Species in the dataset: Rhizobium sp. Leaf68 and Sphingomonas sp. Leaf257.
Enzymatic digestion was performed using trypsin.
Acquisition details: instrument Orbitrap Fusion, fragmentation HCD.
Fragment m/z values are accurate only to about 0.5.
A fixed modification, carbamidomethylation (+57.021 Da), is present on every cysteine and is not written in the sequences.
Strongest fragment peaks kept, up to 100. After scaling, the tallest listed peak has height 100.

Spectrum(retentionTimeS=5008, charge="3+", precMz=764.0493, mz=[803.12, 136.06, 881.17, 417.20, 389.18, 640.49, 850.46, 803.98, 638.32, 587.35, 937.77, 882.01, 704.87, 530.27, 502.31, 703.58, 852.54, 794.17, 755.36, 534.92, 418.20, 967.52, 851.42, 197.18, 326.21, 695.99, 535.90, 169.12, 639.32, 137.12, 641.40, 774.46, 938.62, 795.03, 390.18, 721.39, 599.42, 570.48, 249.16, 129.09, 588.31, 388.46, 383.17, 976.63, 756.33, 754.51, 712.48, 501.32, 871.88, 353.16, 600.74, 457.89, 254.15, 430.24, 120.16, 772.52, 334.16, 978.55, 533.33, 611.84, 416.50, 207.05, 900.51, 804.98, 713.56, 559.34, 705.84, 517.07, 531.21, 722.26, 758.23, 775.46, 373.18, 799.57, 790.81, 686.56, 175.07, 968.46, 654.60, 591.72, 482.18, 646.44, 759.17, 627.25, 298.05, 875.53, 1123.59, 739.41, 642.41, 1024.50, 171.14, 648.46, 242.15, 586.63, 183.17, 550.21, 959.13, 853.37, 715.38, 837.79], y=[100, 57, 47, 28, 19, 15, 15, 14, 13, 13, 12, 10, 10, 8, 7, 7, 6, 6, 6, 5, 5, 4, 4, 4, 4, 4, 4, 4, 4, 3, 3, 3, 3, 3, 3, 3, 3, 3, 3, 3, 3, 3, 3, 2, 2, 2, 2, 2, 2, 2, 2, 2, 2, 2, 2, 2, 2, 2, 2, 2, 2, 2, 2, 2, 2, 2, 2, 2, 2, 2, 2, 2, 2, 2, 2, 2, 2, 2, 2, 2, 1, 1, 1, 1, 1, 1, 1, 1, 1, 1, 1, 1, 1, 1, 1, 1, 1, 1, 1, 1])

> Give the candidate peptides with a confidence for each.
1) (pyro)-QAAYIGVPVEGPFKPDHYRY, 99%

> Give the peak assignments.
803.12 = y13(2+), 136.06 = imm(Y), 881.17 = y15(2+), 417.20 = b4, 389.18 = a4, 640.49 = y10(2+), 850.46 = y6, 638.32 = y4, 587.35 = b6, 937.77 = y16(2+), 704.87 = y11(2+), 530.27 = b5, 502.31 = a5, 852.54 = y14(2+), 418.20 = b4 13C, 851.42 = y6 13C, 639.32 = y4 13C, 588.31 = b6 13C, 754.51 = y12(2+), 501.32 = y3, 254.15 = b3, 120.16 = imm(F), 531.21 = b5 13C

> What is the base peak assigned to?
m/z 803.12: y13(2+), the last 13 residues (PVEGPFKPDHYRY), charge 2+.

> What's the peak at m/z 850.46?
At m/z 850.46: y6, corresponding to the last 6 residues (PDHYRY), charge 1+.